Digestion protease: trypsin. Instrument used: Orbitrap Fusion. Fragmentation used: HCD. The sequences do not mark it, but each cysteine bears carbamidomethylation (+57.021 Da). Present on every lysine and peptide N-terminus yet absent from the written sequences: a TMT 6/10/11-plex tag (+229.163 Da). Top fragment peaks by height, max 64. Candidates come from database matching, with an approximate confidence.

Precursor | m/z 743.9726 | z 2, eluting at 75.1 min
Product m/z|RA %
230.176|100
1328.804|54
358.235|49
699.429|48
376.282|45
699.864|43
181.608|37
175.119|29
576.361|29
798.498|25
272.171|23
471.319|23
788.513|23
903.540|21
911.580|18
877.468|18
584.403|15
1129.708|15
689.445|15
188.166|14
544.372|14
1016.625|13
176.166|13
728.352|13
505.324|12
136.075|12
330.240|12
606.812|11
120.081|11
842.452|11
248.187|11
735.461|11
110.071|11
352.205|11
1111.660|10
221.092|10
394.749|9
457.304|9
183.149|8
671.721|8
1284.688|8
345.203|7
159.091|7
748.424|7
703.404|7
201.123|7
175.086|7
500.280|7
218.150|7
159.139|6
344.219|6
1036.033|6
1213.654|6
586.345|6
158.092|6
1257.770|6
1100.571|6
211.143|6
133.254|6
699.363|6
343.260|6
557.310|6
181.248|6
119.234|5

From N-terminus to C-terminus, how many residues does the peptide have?
9 residues.

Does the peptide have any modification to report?
No, there is none to report.

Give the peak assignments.
a1: 330.240
b1: 358.235
y1: 376.282
b2: 471.319
y2: 505.324
y3: 576.361
b3: 584.403
y4: 689.445
b4: 699.429
parent-NH3++: 735.461
y5: 788.513
b5: 798.498
y6: 903.540
b6: 911.580
y7: 1016.625
b8: 1111.660
y8: 1129.708

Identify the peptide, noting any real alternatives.
QLIDVIAEK
Confidence: 99%